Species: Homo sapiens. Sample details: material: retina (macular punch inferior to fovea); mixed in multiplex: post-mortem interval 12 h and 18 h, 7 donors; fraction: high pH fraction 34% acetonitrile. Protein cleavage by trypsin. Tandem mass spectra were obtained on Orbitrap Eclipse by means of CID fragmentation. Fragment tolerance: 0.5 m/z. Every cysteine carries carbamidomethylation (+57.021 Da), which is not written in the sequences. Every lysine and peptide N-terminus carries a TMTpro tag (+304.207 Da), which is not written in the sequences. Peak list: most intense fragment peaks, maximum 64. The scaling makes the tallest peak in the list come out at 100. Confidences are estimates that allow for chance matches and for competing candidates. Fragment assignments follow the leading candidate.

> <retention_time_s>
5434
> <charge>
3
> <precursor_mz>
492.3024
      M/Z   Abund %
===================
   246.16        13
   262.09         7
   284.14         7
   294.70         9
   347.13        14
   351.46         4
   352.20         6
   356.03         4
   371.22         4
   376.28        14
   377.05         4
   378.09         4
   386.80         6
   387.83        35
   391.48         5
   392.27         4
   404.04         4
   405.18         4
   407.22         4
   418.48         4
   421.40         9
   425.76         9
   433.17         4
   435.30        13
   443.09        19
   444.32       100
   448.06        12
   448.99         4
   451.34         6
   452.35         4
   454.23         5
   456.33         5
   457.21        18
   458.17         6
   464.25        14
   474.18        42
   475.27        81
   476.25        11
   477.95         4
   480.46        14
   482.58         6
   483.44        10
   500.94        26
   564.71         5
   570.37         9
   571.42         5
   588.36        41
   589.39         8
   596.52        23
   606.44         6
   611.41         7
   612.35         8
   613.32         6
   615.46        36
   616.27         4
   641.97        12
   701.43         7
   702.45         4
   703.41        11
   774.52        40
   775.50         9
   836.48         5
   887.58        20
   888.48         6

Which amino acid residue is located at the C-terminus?
Arginine, i.e. R.

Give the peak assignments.
246.16  y2
347.13  y3
475.27  y4
294.70  y5^2+
701.43  y6
386.80  y7^2+
703.41  b4
774.52  b5
387.83  b5^2+
615.46  b9^2+
641.97  b10-H2O^2+
435.30  b6-H2O^2+ or y8-H2O^2+
444.32  y8^2+ or b6^2+
457.21  y4-H2O or b2-H2O
500.94  y9^2+ or b7^2+
570.37  b3-H2O or y5-H2O
588.36  y5 or b3
887.58  b6 or y8
476.25  y4 iso1
702.45  y6 iso1
775.50  b5 iso1

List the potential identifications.
GILDALLQTAR
Conf.: 99%